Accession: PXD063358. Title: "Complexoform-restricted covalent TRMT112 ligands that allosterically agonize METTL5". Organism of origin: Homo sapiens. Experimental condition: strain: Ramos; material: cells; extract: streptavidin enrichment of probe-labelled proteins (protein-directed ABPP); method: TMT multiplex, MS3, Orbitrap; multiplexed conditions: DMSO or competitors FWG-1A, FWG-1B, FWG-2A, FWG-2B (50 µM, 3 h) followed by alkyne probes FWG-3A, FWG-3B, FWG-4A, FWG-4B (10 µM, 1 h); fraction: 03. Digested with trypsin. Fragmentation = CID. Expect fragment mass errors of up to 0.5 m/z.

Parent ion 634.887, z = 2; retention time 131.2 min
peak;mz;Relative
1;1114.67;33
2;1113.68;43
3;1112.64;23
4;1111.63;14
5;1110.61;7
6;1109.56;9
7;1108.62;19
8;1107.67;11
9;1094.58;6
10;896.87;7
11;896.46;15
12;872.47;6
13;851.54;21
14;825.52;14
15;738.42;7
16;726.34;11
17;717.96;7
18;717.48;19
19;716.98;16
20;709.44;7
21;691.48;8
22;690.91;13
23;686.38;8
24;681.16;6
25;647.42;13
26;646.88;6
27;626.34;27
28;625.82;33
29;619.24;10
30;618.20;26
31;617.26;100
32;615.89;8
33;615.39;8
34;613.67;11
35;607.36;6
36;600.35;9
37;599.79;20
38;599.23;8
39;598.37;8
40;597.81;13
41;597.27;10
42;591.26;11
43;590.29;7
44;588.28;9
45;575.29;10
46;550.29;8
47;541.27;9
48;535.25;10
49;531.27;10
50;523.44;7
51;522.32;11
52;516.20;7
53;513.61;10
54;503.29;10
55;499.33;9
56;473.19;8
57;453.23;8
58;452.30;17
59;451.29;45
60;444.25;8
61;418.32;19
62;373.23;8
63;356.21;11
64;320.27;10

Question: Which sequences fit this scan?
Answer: [TMTpro]-LLFFAPTR
Certainty: 99%
Runners-up: none found

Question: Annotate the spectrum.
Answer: 373.23 is y3, 444.25 is y4, 591.26 is y5, 738.42 is y6, 851.54 is y7, 418.32 is b1, 531.27 is b2, 825.52 is b4, 896.46 is b5, 1094.58 is b7, 356.21 is y3-NH3, 503.29 is a2, 625.82 is parent-H2O 2+

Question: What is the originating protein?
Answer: Induced myeloid leukemia cell differentiation protein Mcl-1 (MCL1, Q07820), residues 96 to 103.

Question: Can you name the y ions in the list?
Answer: y3, y4, y5, y6 and y7.

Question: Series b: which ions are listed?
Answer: b1, b2, b4, b5 and b7.

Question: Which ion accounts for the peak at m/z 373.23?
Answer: The ion y3 accounts for m/z 373.23: the last 3 residues (PTR), charge 1+.